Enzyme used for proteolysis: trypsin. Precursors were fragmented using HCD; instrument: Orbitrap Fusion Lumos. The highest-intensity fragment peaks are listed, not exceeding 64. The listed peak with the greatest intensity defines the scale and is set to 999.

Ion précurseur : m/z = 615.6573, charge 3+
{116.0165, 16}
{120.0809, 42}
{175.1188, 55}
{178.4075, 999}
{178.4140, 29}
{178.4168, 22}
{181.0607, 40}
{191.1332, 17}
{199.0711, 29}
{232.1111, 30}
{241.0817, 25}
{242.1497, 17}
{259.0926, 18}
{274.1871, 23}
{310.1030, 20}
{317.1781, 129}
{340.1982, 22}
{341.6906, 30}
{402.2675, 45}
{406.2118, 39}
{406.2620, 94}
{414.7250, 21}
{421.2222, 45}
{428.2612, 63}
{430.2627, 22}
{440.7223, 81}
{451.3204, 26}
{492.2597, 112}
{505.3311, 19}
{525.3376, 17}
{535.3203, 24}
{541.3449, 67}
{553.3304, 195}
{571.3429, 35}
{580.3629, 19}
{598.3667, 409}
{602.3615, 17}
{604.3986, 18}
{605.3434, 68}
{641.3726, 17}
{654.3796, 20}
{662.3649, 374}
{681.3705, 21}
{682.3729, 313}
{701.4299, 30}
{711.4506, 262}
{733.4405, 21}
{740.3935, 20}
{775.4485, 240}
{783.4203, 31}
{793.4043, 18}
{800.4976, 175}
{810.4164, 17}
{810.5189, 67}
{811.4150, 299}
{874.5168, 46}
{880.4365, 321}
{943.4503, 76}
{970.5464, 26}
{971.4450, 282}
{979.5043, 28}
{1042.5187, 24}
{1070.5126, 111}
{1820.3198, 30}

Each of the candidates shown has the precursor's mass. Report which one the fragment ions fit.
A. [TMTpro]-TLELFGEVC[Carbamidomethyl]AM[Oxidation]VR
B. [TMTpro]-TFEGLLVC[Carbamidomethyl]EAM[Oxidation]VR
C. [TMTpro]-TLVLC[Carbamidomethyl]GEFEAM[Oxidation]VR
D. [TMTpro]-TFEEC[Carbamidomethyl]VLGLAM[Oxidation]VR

D

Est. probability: 0.99
Explained peaks: 120.08 (immonium F) | 175.12 (y1) | 241.08 (internal EE-H2O) | 242.15 (internal GLA) | 259.09 (internal EE) | 274.19 (y2) | 406.26 (b1) | 421.22 (y3) | 428.26 (y4-CH4SO) | 492.26 (y4) | 525.34 (a2) | 535.32 (b2-H2O) | 541.34 (y5-CH4SO) | 553.33 (b2) | 598.37 (y6-CH4SO) | 605.34 (y5) | 654.38 (a3) | 662.36 (y6) | 682.37 (b3) | 711.45 (y7-CH4SO) | 775.45 (y7) | 783.42 (a4) | 793.40 (b4-H2O) | 810.52 (y8-CH4SO) | 811.42 (b4) | 874.52 (y8) | 943.45 (a5) | 970.55 (y9-CH4SO) | 971.45 (b5) | 1042.52 (a6) | 1070.51 (b6)